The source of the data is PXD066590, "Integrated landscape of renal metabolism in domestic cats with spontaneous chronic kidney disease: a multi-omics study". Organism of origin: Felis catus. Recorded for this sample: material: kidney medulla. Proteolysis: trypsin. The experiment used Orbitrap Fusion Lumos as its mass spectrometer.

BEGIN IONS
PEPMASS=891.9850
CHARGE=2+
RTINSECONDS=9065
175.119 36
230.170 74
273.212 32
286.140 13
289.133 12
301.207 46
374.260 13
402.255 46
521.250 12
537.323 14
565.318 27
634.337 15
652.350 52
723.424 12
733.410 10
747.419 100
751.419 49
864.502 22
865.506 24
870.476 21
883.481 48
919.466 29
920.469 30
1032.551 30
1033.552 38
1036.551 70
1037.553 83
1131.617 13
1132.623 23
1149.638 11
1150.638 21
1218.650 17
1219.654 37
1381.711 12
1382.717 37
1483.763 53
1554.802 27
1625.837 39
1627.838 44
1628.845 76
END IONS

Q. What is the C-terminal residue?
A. Arginine, i.e. R.

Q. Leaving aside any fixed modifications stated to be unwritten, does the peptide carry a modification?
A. Yes. To be listed: a TMT 6/10/11-plex tag on the N-terminus.

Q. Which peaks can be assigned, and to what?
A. 175.12: y1+, 521.25: y5+, 634.34: y6+, 747.42: y7+, 919.47: y9+, 1032.55: y10+, 1131.62: y11+, 1218.65: y12+, 1381.71: y13+, 301.21: b1+, 402.26: b2+, 565.32: b3+, 652.35: b4+, 751.42: b5+, 864.50: b6+, 1036.55: b8+, 1149.64: b9+, 289.13: y2-NH3+, 733.41: b5-H2O+, 273.21: a1+, 374.26: a2+, 537.32: a3+, 723.42: a5+, 286.14: internal LGD, 230.17: intact tag, 865.51: b6+ M+1, 920.47: y9+ M+1, 1033.55: y10+ M+1, 1037.55: b8+ M+1

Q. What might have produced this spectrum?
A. (tmt)-ATYSVLGDILGSAMR, probability 99%

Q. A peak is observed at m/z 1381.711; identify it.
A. That peak, m/z 1381.711, is y13+: the last 13 residues (YSVLGDILGSAMR), charge 1+.

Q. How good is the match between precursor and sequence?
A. +0.3 ppm, based on a calculated m/z of 891.9847.